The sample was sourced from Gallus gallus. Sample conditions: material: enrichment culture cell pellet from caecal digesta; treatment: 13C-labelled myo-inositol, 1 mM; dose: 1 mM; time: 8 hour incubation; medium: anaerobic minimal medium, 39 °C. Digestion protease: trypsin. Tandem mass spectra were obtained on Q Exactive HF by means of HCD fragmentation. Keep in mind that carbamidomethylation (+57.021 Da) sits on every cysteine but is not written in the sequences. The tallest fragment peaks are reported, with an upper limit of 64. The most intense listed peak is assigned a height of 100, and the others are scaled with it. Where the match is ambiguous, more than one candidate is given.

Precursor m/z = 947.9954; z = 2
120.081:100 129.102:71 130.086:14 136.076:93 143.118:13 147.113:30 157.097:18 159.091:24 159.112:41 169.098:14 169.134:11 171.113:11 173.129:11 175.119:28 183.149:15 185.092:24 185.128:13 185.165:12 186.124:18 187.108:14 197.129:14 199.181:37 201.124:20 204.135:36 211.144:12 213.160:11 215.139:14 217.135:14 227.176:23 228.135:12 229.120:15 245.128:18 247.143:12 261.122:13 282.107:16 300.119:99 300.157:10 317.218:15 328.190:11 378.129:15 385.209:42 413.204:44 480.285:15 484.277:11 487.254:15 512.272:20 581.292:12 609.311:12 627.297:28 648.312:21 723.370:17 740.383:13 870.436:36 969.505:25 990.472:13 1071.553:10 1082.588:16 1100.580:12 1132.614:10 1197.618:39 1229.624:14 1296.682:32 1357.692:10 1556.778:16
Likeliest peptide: SVPSDIVDLVFNEYIGK (99%)
Formula: C87H135N19O28; Monoisotopic mass: 1893.9724 Da; Cleavages seen: 11 of 16; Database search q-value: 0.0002; Observed mass: 1893.976 Da
Peak annotations:
imm. F: 120.081
y1-H2O: 129.102
y1-NH3: 130.086
imm. Y: 136.076
y1: 147.113
a2: 159.112
b2-H2O: 169.098
y2-H2O: 186.124
b2: 187.108
y2: 204.135
int(PSD-H2O): 282.107
int(PSD): 300.119
y3: 317.218
int(DIV): 328.190
int(PSDI): 413.204
y4: 480.285
int(PSDIV): 512.272
b6-H2O: 581.292
int(PSDIVD): 627.297
y6: 723.370
y7: 870.436
y8: 969.505
y9: 1082.588
y10: 1197.618
y11: 1296.682